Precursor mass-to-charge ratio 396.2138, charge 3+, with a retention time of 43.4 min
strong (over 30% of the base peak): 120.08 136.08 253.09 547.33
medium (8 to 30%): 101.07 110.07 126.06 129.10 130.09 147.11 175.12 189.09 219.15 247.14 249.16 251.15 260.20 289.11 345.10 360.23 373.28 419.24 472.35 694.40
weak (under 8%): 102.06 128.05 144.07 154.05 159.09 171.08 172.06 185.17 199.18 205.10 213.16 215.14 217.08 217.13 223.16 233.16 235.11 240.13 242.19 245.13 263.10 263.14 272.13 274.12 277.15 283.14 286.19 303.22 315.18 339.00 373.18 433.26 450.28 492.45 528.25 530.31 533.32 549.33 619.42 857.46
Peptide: SEIYFPFKR [50%]; SELYFPFKR [50%]
The sequence fits with Ile and with Leu.
Explained peaks for the first candidate: 102.06 is imm(E), 120.08 is imm(F), 136.08 is imm(Y), 175.12 is y1+, 189.09 is a2+, 217.08 is b2+, 217.13 is y3-NH3++, 286.19 is y2-NH3+, 303.22 is y2+, 433.26 is y3-NH3+, 450.28 is y3+, 530.31 is y4-NH3+, 547.33 is y4+, 694.40 is y5+, 857.46 is y6+

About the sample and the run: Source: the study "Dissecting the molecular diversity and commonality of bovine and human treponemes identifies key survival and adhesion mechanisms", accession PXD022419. Sample details: organism: Treponema pedis; material: cell pellet. Digestion was done with trypsin. The peptides were measured on Q Exactive.